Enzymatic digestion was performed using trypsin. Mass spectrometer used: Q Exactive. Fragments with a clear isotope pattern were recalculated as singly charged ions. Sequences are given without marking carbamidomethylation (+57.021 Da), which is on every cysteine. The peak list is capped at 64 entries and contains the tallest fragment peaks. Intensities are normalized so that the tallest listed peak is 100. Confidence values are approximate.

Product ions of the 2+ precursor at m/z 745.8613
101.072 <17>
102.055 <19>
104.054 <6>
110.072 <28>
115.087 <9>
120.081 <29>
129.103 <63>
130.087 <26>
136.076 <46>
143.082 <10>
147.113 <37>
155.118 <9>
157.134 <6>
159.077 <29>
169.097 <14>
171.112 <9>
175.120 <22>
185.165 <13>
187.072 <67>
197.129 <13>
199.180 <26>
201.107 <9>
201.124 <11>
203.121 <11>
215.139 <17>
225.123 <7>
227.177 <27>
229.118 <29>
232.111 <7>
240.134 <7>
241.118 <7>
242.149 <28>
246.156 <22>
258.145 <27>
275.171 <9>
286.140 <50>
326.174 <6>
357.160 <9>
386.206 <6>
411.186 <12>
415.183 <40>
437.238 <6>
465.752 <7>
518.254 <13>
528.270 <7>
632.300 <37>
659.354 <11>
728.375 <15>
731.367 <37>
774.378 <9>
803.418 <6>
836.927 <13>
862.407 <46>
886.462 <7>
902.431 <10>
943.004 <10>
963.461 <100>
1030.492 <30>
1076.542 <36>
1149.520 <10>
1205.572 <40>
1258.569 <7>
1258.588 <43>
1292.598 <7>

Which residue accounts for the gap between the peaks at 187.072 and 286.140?
Taking the difference yields 99.068, in agreement with valine (V), residue mass 99.068.

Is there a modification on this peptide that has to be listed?
No modifications to list.

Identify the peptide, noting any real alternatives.
1. DAVELTMVNNEQK - high

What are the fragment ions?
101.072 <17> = immonium Q
102.055 <19> = immonium E
104.054 <6> = immonium M
110.072 <28> = ?
115.087 <9> = ?
120.081 <29> = ?
129.103 <63> = y1-H2O
130.087 <26> = y1-NH3
136.076 <46> = ?
143.082 <10> = ?
147.113 <37> = y1
155.118 <9> = ?
157.134 <6> = ?
159.077 <29> = a2
169.097 <14> = ?
171.112 <9> = internal AV
175.120 <22> = ?
185.165 <13> = ?
187.072 <67> = b2
197.129 <13> = internal LT-H2O
199.180 <26> = ?
201.107 <9> = ?
201.124 <11> = internal VE-CO
203.121 <11> = ?
215.139 <17> = internal LT
225.123 <7> = ?
227.177 <27> = ?
229.118 <29> = internal VE
232.111 <7> = ?
240.134 <7> = ?
241.118 <7> = ?
242.149 <28> = ?
246.156 <22> = ?
258.145 <27> = a3
275.171 <9> = y2
286.140 <50> = b3
326.174 <6> = ?
357.160 <9> = ?
386.206 <6> = y3-H2O
411.186 <12> = ?
415.183 <40> = b4
437.238 <6> = ?
465.752 <7> = ?
518.254 <13> = y4
528.270 <7> = b5
632.300 <37> = y5
659.354 <11> = ?
728.375 <15> = ?
731.367 <37> = y6
774.378 <9> = ?
803.418 <6> = ?
836.927 <13> = ?
862.407 <46> = y7
886.462 <7> = ?
902.431 <10> = ?
943.004 <10> = ?
963.461 <100> = y8
1030.492 <30> = ?
1076.542 <36> = y9
1149.520 <10> = ?
1205.572 <40> = y10
1258.569 <7> = ?
1258.588 <43> = ?
1292.598 <7> = ?